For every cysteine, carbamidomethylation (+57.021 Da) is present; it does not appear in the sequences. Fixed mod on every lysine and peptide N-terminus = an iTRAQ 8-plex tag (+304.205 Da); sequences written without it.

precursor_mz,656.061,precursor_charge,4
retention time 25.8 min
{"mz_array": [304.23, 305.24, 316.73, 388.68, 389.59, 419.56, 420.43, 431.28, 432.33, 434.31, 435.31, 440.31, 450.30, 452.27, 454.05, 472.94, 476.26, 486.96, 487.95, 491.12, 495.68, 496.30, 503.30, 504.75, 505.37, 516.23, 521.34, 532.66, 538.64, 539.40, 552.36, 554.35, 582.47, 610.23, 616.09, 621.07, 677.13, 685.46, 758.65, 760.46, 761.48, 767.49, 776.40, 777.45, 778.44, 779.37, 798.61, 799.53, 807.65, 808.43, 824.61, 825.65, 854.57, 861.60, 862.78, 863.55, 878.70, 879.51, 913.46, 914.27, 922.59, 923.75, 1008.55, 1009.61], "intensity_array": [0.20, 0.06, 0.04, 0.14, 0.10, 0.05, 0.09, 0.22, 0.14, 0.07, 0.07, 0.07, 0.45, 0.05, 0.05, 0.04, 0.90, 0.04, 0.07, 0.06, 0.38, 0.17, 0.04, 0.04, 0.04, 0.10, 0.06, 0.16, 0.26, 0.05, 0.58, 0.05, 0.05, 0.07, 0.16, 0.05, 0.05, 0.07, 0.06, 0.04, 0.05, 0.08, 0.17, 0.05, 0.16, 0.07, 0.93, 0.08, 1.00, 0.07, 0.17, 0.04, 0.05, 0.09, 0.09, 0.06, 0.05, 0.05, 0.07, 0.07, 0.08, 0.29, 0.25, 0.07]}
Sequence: DTEQTEPEQREPTPYPDER
Conf.: 99%
Chemical formula: C103[13C]7H169N30[15N]O43
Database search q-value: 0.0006
Observed mass: 2620.215 Da
Order taken from the database: E3-Q4, P7-R10, P12-T13, P14-Y15, P16-D17, E18-R19
Fragment ions: 304.23 (y2) | 388.68 (y6(2+)) | 420.43 (b1) | 503.30 (b2-H2O) | 516.23 (y4) | 521.34 (b2) | 538.64 (y13(3+)) | 552.36 (y9(2+)) | 776.40 (y6) | 777.45 (y6+i) | 778.44 (b4) | 779.37 (b4+i) | 798.61 (y13-H2O(2+)) | 807.65 (y13(2+)) | 824.61 (b11(2+)) | 879.51 (b5) | 922.59 (y15(2+)) | 923.75 (b13(2+)) | 1008.55 (b6) | 1009.61 (b6+i)

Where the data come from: The biological source of the sample is Rattus rattus. Experimental condition: material: INS-1E insulinoma cells; strain: INS-1E. Digestion was done with trypsin. The spectra come from LTQ Orbitrap Velos, and fragmentation was by CID. Fragment masses are of low resolution, good to about 0.5 m/z.